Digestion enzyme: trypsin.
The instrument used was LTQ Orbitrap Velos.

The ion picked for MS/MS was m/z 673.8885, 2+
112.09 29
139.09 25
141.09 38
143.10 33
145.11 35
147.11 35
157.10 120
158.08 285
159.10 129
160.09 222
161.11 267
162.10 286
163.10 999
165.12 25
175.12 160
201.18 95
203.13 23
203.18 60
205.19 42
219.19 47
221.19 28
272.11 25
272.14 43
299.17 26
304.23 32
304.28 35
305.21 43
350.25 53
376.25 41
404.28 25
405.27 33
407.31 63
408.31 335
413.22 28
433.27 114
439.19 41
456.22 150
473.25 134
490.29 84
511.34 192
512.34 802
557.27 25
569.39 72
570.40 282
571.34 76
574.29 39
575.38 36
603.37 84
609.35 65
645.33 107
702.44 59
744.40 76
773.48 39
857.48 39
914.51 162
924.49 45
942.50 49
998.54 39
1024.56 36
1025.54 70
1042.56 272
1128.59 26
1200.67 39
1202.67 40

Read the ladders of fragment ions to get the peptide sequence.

The 2+ precursor ion, m/z 673.8885, has neutral mass 1345.762 Da.

For the y series, read from the C-terminus and start from water plus a proton (19.018):
y1 175.12: +156.10 = R
y? 473.25: +298.13 = an unread stretch
y? 574.29: +101.04 = T
y? 645.33: +71.04 = A
y? 744.40: +99.07 = V
y? 857.48: +113.08 = L/I
y? 914.51: +57.03 = G
Last y ion to whole peptide (MH+): 432.26 = Q with the terminal +304.21

b series, read from the N-terminus, beginning at a proton (1.007):
b1 433.27: +432.26 = Q with the terminal +304.21
b2 490.29: +57.02 = G
b3 603.37: +113.08 = L/I
b4 702.44: +99.07 = V
b5 773.48: +71.04 = A

Together the steps give [iTRAQ8plex]-QGLVAT(298.13 Da)R, with each open stretch written as its mass. Leu and Ile weigh the same, so both are written L.

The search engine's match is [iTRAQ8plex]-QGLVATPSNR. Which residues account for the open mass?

298.13: PSN, 298.128 by calculation
Its calculated mass is 1345.762 Da, and the precursor gives 1345.762.

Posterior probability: 99%
What each peak is: 914.51 y9 | 175.12 y1 | 456.22 y4-NH3 | 473.25 y4 | 433.27 b1 | 645.33 y6 | 490.29 b2 | 603.37 b3 | 744.40 y7 | 702.44 b4 | 305.21 whole tag | 272.14 y2-NH3 | 773.48 b5 | 857.48 y8 | 574.29 y5 | 575.38 a3 | 405.27 a1 | 112.09 immonium R-NH3 | 557.27 y5-NH3